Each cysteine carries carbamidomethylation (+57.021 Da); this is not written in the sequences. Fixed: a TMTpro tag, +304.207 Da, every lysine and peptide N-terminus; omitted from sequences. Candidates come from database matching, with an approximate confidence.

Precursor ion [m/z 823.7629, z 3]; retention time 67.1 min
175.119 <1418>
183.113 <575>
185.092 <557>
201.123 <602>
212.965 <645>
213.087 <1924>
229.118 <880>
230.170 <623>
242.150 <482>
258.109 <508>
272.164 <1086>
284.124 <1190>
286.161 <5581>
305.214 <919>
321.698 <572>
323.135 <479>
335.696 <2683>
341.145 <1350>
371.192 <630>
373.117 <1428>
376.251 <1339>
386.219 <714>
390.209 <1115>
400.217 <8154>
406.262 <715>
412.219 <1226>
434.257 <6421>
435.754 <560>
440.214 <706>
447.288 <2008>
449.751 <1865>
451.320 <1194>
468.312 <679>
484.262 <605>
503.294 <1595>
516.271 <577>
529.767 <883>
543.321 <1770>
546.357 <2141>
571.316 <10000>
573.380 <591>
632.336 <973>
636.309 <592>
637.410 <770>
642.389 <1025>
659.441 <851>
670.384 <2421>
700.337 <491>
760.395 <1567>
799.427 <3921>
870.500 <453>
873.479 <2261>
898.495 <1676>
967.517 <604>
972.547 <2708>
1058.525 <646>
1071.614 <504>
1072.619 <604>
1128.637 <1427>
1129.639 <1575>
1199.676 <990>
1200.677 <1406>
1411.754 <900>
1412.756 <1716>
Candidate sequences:
- EHVEVCPDAGVVIQELSQR - 99%
Monoisotopic mass: 2468.2654 Da; Share of listed intensity explained: 80%; From protein: Protein arginine methyltransferase NDUFAF7, mitochondrial (Ndufaf7, Q5XI79); Residues: 265-283; Measured neutral mass: 2468.267 Da
Labelled peaks:
m/z 175.12: y1
m/z 390.21: y3
m/z 503.29: y4
m/z 632.34: y5
m/z 760.40: y6
m/z 873.48: y7
m/z 972.55: y8
m/z 1071.61: y9
m/z 1128.64: y10
m/z 1199.68: y11
m/z 1411.75: y13
m/z 434.26: b1
m/z 571.32: b2
m/z 286.16: b2^2
m/z 670.38: b3
m/z 335.70: b3^2
m/z 799.43: b4
m/z 400.22: b4^2
m/z 898.50: b5
m/z 449.75: b5^2
m/z 1058.53: b6
m/z 529.77: b6^2
m/z 406.26: a1
m/z 543.32: a2
m/z 642.39: a3
m/z 870.50: a5
m/z 183.11: LS-H2O internal
m/z 185.09: PD-CO internal
m/z 201.12: LS internal
m/z 213.09: PD internal
m/z 229.12: VE internal
m/z 242.15: IQ internal
m/z 258.11: QE internal
m/z 284.12: PDA internal
m/z 341.15: PDAG internal
m/z 371.19: IQE internal
m/z 373.12: CPD internal
m/z 440.21: PDAGV internal
m/z 305.21: intact tag
m/z 1072.62: y9 M+1
m/z 1129.64: y10 M+1
m/z 1200.68: y11 M+1

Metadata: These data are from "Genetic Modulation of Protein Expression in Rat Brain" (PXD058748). Species sampled: Rattus norvegicus. Sample details: material: whole brain. Cleavage enzyme: trypsin. Data were collected with HCD fragmentation on Orbitrap Fusion.